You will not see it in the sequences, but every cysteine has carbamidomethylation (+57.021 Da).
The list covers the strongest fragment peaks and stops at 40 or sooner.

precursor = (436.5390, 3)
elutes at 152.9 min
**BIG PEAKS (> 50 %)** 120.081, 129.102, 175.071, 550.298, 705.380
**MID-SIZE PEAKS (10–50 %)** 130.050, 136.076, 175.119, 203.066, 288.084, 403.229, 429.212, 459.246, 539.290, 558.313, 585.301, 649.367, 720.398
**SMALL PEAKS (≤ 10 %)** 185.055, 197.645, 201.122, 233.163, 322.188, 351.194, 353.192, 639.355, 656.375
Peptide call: DSGDDIFVHFR (confidence 99%)
PTMs: none
Molecular formula: C58H82N16O19
Monoisotopic mass: 1306.5942 Da
Matched intensity: 46%
Backbone bonds with an ion: 6 of 10
From protein: Cold-shock protein (PP_1209, Q88NJ8)
Position in protein: 149-159
Organism: Pseudomonas putida
Measured neutral mass: 1306.595 Da
Order taken from the database: D1-S2, G3-I6
Interpreted peaks: 175.119 -> y1, 322.188 -> y2, 459.246 -> y3, 558.313 -> y4, 705.380 -> y5, 353.192 -> y5²⁺, 203.066 -> b2, 185.055 -> b2-H2O, 175.071 -> a2, 288.084 -> GDD internal, 120.081 -> immonium F
Likely co-fragmented peptide: VKPPYAVFLRD (3+, m/z 435.58): 403.229 -> y3, 550.298 -> y4, 649.367 -> y5, 656.375 -> b6, 720.398 -> y6

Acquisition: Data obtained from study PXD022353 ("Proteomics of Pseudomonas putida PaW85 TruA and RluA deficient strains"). The biological material was derived from Pseudomonas putida KT2440. Conditions of this sample: strain: PaW85 (KT2440 isogenic); material: whole cells; genotype: rluA deletion; medium: M9 glucose + casamino acids; time: mid-log phase. Digested with trypsin. Mass spectrometer used: LTQ Orbitrap XL.